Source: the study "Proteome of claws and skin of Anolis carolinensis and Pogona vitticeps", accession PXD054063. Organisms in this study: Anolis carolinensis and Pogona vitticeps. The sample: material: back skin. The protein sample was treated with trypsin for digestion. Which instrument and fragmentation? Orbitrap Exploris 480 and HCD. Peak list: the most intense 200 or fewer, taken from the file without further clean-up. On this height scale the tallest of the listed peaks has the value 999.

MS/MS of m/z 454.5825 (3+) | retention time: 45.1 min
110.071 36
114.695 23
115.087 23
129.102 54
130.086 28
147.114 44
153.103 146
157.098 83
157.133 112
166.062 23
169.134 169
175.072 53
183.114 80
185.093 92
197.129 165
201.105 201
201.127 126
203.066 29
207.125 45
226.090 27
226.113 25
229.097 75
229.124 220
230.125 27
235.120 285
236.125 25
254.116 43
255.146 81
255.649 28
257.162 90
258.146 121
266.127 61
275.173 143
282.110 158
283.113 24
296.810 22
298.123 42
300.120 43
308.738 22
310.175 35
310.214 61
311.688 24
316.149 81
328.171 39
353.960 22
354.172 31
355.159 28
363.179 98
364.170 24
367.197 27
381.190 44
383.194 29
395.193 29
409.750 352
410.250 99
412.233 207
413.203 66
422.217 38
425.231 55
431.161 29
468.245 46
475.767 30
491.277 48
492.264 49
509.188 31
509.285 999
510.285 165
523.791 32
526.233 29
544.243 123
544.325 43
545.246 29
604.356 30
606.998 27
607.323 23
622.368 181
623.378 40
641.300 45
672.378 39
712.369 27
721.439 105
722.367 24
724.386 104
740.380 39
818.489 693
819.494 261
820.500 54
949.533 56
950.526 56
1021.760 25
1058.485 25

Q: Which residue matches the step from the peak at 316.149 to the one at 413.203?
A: Between the peaks lies a gap of 97.054, matching proline (P), for which the residue mass is 97.053.

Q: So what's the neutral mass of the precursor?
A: Mass (neutral) 1360.726 Da, computed as (m/z − 1.00728) × 3.

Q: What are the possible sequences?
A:
- IDSPMPVIPHQK: 99%

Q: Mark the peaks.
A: 509.285: y4+, 818.489: y7+, 409.750: y7++, 235.120: int(PH), 819.494: y7+ M+1, 412.233: y3+, 622.368: y5+, 169.134: int(PV-CO), 197.129: int(PV), 510.285: y4+ M+1, 282.110: int(DSP-H2O), 275.173: y2+, 201.127: a2+, 544.243: b5+, 258.146: y2-NH3+, 721.439: y6+, 410.250: y7++ M+1, 363.179: int(PHQ), 185.093: int(SP), 257.162: y2-H2O+, 157.098: int(SP-CO), 316.149: b3+, 255.146: y4++, 413.203: b4+, 310.214: int(PVI), 266.127: int(HQ), 949.533: y8+, 820.500: y7+ M+2, 129.102: y1-H2O+, 175.072: int(DS-CO), 492.264: y4-NH3+, 491.277: y4-H2O+, 207.125: int(PH-CO), 641.300: b6+, 147.114: y1+, 544.325: int(PVIPH), 300.120: int(DSP), 328.171: int(MPV), 110.071: imm. H, 523.791: y9++, 431.161: int(DSPM), 526.233: b5-H2O+, 545.246: b5+ M+1, 395.193: b4-H2O+, 203.066: int(DS), 255.649: y4++ M+1, 130.086: y1-NH3+, 236.125: int(PH) M+1, 283.113: int(DSP-H2O) M+1, 311.688: y5++, 722.367: b7-H2O+